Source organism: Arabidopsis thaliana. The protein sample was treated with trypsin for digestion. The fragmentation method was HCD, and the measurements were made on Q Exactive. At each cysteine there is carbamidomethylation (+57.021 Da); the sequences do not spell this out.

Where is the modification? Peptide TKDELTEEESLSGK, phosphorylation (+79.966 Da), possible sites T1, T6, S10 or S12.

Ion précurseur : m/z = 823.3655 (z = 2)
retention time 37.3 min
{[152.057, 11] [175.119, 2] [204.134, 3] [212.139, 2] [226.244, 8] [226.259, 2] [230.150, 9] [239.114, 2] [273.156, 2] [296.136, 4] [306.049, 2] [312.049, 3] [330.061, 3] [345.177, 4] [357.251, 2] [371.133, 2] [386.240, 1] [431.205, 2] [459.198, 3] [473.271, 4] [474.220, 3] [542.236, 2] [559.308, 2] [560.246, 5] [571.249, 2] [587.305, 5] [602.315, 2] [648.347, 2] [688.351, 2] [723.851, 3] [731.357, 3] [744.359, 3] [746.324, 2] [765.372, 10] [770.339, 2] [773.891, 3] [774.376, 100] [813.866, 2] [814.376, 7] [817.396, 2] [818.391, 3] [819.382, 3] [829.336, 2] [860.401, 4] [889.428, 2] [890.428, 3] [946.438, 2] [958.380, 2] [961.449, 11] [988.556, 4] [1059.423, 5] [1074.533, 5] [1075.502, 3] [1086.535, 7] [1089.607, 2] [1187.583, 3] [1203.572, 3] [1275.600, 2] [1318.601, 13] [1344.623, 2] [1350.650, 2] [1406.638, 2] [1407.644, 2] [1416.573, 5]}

S12 fits y_3 at 371.133 and b_11 at 1275.600; the alternative, S10, fails to. y_3 at 371.133, b_6 at 688.351 and y_8 at 958.380: consistent with S12, not with T6. Localization to S12 is in line with b_2 at 230.150, b_5 at 587.305 and y_12 at 1416.573; localization to T1 is not. S12 is the modified position, so the peptide reads TKDELTEEESLS[Phospho]GK.

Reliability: 0.99
Fragment matches: {"y_2": 204.134, "b_2-H2O": 212.139, "b_2": 230.150, "y_3-H3PO4": 273.156, "b_3": 345.177, "y_3": 371.133, "y_4-H3PO4": 386.240, "y_5-H3PO4": 473.271, "b_4": 474.220, "a_5": 559.308, "y_5": 571.249, "b_5": 587.305, "y_6-H3PO4": 602.315, "b_6": 688.351, "y_13-H3PO4(2+)": 723.851, "y_7-H3PO4": 731.357, "precursor-H3PO4(2+)": 774.376, "b_7": 817.396, "y_7": 829.336, "y_8-H3PO4": 860.401, "b_8": 946.438, "y_8": 958.380, "y_9-H3PO4": 961.449, "y_9": 1059.423, "y_10-H3PO4": 1074.533, "y_11-H3PO4": 1203.572, "b_11": 1275.600, "y_12-H3PO4": 1318.601, "b_12-H3PO4": 1344.623, "y_12": 1416.573}